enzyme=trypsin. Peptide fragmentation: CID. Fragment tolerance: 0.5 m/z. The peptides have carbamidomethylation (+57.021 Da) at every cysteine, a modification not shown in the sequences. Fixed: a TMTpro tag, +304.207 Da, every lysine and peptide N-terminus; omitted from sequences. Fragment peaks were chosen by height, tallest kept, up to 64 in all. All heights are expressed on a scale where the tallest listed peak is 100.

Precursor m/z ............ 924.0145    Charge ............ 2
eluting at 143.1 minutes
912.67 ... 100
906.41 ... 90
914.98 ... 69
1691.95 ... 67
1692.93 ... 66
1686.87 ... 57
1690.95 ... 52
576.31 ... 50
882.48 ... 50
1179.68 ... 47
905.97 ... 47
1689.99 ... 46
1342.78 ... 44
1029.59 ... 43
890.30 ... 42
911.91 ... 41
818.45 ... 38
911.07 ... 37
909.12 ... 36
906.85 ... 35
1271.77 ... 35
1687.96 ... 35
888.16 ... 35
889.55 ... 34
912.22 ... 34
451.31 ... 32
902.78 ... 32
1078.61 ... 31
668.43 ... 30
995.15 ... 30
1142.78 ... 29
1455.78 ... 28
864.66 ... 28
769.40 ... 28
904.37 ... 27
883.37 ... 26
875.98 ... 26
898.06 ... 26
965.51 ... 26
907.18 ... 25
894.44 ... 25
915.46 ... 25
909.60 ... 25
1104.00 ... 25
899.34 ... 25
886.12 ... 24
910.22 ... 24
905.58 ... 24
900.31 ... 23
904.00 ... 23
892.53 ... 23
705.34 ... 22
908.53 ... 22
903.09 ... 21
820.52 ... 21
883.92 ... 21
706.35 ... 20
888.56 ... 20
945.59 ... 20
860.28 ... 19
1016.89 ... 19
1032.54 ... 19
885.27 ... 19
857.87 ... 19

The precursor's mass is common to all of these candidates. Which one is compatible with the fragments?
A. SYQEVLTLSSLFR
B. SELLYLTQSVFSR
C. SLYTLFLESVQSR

C
The b and y ion matches total 2 for A, 2 for B and 14 for C.

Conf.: near certain
Assigned peaks:
576.31 y5
705.34 y6
818.45 y7
965.51 y8
1078.61 y9
1179.68 y10
1342.78 y11
1455.78 y12
668.43 b3
769.40 b4
882.48 b5
1029.59 b6
1142.78 b7
1271.77 b8
864.66 b5-H2O
914.98 precursor-H2O(2+)
883.37 b5 13C